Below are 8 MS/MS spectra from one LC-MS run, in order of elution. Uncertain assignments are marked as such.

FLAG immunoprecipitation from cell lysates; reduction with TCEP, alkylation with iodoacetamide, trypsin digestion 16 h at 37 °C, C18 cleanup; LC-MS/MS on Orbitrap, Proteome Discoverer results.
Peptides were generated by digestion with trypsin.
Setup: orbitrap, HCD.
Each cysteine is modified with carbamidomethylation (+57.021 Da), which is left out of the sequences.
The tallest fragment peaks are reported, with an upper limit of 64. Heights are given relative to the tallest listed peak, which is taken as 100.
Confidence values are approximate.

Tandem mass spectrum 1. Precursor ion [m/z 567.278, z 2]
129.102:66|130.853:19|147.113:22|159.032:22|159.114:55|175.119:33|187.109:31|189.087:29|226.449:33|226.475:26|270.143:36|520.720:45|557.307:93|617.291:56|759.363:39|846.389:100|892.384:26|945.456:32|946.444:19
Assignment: STVSSDPDAVR (90%)
Matched intensity: 57%; Order taken from the database: S1-T2, S5-D6, P7-V10
Ion assignments: 175.119 -> y1; 557.307 -> y5; 759.363 -> y7; 846.389 -> y8; 945.456 -> y9; 189.087 -> b2; 270.143 -> b3-18; 159.114 -> int(VS-28); 187.109 -> int(VS)

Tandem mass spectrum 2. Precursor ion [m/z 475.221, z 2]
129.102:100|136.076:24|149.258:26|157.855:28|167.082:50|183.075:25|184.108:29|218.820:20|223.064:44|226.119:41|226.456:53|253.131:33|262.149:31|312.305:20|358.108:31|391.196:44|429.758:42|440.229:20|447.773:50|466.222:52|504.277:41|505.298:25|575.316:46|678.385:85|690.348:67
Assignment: QMDAIESR (90%)
Matched intensity: 30%; Order taken from the database: Q1-M2, S7-R8
Ion assignments: 262.149 -> y2; 391.196 -> y3; 504.277 -> y4; 575.316 -> y5; 690.348 -> y6; 358.108 -> b3-17; 466.222 -> precursor-18^2+

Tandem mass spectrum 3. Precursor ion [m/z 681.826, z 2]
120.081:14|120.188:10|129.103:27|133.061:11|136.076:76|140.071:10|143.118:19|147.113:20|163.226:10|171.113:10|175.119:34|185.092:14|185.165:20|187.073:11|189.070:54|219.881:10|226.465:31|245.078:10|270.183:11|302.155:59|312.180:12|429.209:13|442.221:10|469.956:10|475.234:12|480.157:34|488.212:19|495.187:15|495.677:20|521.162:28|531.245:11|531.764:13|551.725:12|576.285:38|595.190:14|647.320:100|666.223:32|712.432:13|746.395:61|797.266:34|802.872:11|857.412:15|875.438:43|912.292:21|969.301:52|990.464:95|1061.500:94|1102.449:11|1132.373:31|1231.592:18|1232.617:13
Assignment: MGLADEVATYHR (99%)
Matched intensity: 59%; Order taken from the database: none
Ion assignments: 175.119 -> y1; 312.180 -> y2; 475.234 -> y3; 576.285 -> y4; 647.320 -> y5; 746.395 -> y6; 875.438 -> y7; 990.464 -> y8; 1061.500 -> y9; 531.245 -> y9^2+; 1231.592 -> y11; 189.070 -> b2; 302.155 -> b3; 488.212 -> b5; 857.412 -> y7-18; 429.209 -> y7-18^2+; 143.118 -> int(GL-28); 171.113 -> int(GL); 187.073 -> int(AD); 245.078 -> int(DE); 136.076 -> imm. Y

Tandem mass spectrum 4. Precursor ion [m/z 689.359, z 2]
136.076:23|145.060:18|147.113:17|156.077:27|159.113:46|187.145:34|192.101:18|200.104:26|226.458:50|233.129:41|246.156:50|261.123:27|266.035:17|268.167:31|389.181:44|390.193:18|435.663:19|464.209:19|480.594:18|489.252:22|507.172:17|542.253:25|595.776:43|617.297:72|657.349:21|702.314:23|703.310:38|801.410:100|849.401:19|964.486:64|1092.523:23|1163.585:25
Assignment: LTAQYLAGAAGDAR (90%)
Matched intensity: 45%; Order taken from the database: L1-T2, L6-A7, G8-D12, A13-R14
Ion assignments: 246.156 -> y2; 617.297 -> y7; 801.410 -> y9; 964.486 -> y10; 1092.523 -> y11; 1163.585 -> y12; 268.167 -> b3-18; 187.145 -> a2; 200.104 -> int(AQ); 464.209 -> int(TAQY); 136.076 -> imm. Y

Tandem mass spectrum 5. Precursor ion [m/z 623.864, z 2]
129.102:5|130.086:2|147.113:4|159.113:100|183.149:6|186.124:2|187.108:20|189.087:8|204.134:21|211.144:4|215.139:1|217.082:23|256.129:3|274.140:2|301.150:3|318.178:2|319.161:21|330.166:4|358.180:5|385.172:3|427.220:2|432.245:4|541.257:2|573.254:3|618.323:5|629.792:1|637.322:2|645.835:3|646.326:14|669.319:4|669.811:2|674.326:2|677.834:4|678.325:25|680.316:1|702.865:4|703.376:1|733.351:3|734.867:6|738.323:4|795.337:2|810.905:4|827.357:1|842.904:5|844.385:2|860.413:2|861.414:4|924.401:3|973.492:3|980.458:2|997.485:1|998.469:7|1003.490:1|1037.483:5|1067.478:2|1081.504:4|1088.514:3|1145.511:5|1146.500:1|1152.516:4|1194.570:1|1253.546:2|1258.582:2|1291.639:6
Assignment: unknown

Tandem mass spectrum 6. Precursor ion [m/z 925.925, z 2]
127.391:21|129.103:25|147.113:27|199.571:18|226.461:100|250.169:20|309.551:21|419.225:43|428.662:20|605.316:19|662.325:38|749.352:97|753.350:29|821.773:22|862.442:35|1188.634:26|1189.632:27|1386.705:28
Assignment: none found

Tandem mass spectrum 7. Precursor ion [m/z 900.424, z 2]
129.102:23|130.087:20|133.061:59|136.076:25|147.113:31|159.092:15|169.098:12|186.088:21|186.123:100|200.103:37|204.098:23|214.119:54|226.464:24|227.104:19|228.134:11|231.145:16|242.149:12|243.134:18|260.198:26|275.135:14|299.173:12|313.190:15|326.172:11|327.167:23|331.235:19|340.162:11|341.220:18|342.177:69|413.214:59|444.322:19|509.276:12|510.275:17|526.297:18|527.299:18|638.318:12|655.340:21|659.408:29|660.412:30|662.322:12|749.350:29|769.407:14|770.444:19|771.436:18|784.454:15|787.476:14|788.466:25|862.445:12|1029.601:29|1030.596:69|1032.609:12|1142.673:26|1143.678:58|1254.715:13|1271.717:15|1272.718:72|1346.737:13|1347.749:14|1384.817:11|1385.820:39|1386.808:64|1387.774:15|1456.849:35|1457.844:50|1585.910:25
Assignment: no peptide assigned
Some peaks fit a peptide that may have been co-isolated: NVQALEIELQSQLALK [z=2] - 147.113 -> y1; 214.119 -> b2; 260.198 -> y2; 331.235 -> y3; 342.177 -> b3; 413.214 -> b4; 444.322 -> y4; 526.297 -> b5; 655.340 -> b6; 659.408 -> y6; 1142.673 -> y10; 1271.717 -> y11

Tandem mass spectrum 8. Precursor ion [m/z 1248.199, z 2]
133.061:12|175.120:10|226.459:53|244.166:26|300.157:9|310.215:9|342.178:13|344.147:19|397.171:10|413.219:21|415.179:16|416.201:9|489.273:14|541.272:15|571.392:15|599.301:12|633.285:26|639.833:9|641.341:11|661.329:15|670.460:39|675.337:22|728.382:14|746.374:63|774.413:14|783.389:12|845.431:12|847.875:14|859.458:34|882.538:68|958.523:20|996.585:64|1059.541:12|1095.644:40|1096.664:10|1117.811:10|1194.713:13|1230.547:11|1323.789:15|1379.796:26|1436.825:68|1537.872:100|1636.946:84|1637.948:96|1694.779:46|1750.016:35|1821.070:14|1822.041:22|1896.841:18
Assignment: AFLDDLAIVTGGQVVNPDVGLLLR (99%)
Matched intensity: 65%; Order taken from the database: A1-L6, G12-Q13, P17-D18, G20-L23
Ion assignments: 175.120 -> y1; 571.392 -> y5; 670.460 -> y6; 882.538 -> y8; 996.585 -> y9; 1095.644 -> y10; 1194.713 -> y11; 1379.796 -> y13; 1436.825 -> y14; 1537.872 -> y15; 1636.946 -> y16; 1750.016 -> y17; 1821.070 -> y18; 675.337 -> b6; 746.374 -> b7; 859.458 -> b8; 958.523 -> b9; 300.157 -> int(DLA); 342.178 -> int(GGQV); 344.147 -> int(LDD); 1637.948 -> y16 13C